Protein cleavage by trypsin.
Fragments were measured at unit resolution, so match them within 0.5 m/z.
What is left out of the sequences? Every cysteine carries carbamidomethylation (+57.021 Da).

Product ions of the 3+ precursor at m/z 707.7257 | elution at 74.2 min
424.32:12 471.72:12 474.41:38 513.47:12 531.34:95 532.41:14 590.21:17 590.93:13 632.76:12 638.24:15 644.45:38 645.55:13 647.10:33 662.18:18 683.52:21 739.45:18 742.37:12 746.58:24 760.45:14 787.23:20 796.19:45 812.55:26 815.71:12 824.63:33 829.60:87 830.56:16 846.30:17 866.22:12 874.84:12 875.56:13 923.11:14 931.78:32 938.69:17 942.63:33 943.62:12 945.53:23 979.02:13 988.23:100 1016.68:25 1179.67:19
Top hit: GKTEMDALVAYLQGLGTIIK
Match confidence: very high
Molecular formula: C95H161N23O29S
Precursor mass error: +0.1 ppm
Explained intensity: 79%
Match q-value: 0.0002
Precursor neutral mass: 2120.155 Da
Fragment annotation: 474.41 is y4, 513.47 is y5-H2O, 531.34 is y5, 532.41 is y5 M+1, 590.21 is b11++, 644.45 is y6, 645.55 is y6 M+1, 647.10 is b12++, 662.18 is b6, 683.52 is y7-H2O, 739.45 is b14++, 796.19 is b15++, 812.55 is y8-NH3, 824.63 is b16++, 829.60 is y8, 830.56 is y8 M+1, 846.30 is b8, 866.22 is b17-H2O++, 931.78 is b18++, 942.63 is y9, 943.62 is y9 M+1, 945.53 is b9, 988.23 is b19++, 1016.68 is b10, 1179.67 is b11